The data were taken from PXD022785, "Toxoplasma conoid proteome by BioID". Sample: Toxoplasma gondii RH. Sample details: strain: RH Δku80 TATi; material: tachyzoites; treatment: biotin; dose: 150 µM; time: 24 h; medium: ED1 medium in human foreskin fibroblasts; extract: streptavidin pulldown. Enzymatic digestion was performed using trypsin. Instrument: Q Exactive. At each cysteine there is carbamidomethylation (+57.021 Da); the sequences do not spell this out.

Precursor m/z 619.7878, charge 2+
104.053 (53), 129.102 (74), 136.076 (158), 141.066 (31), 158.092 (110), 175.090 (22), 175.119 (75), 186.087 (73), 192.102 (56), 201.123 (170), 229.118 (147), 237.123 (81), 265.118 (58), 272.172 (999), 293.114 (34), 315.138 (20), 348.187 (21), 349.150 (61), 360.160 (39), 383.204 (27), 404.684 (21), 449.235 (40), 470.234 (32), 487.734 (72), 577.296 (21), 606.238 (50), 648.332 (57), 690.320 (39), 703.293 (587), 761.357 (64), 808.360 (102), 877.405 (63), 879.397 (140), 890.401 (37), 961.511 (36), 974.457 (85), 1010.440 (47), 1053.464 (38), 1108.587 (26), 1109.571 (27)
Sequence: YTPPETYDPR
ID confidence: good, 90%
Other possibilities: none close
Chemical formula: C56H79N13O19
Matched intensity: 60%
Cleavages seen: 4 of 9
Order not fixed by the main ion series: Y1-T2, P4-D8
Interpreted peaks: y1+ = 175.12 | y2+ = 272.17 | y7+ = 877.41 | y8+ = 974.46 | y8++ = 487.73 | b2+ = 265.12 | y1-NH3+ = 158.09 | a2+ = 237.12 | PETYD internal = 606.24 | PPETYD internal = 703.29 | immonium Y = 136.08